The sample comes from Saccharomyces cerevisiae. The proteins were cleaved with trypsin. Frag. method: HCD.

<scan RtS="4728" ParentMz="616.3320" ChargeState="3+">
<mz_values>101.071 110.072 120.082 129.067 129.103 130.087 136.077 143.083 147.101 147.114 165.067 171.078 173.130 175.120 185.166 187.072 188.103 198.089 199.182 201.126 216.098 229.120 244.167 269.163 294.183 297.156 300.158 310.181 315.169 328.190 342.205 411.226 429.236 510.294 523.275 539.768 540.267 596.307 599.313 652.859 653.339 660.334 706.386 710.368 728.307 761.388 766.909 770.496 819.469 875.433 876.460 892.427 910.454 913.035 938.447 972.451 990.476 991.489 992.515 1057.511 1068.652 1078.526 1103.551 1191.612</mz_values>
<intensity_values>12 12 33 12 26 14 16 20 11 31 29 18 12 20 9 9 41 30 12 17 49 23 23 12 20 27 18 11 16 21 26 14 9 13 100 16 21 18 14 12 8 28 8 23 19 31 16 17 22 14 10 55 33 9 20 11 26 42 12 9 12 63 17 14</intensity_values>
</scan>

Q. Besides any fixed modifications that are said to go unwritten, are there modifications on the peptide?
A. None.

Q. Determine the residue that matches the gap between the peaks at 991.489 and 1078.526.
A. Here the gap is 87.037, a match for serine (S) with its residue mass of 87.032.

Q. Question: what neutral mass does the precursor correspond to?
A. The calculation (m/z − 1.00728) × 3 returns 1845.974 Da.

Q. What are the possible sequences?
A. {"NTVLDLLSVMTHPHNR": "strong, 90%"}

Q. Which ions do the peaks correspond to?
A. 175.12 is y(1), 523.28 is y(4), 660.33 is y(5), 761.39 is y(6), 892.43 is y(7), 991.49 is y(8), 1078.53 is y(9), 539.77 is y(9)²⁺, 1191.61 is y(10), 596.31 is y(10)²⁺, 652.86 is y(11)²⁺, 710.37 is y(12)²⁺, 766.91 is y(13)²⁺, 216.10 is b(2), 315.17 is b(3), 198.09 is b(2)-H2O, 297.16 is b(3)-H2O, 411.23 is b(4)-NH3, 188.10 is a(2), 173.13 is int. TV-CO, 201.13 is int. TV, 229.12 is int. LD, 328.19 is int. VLD, 342.21 is int. LDL, 429.24 is int. TVLD, 110.07 is immonium H, 540.27 is y(9)²⁺ M+1

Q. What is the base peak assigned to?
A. The signal at m/z 523.275 is annotated y(4): the last 4 residues (PHNR), charge 1+.

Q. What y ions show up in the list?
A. y1, y4, y5, y6, y7, y8, y9, y10, y11, y12 and y13.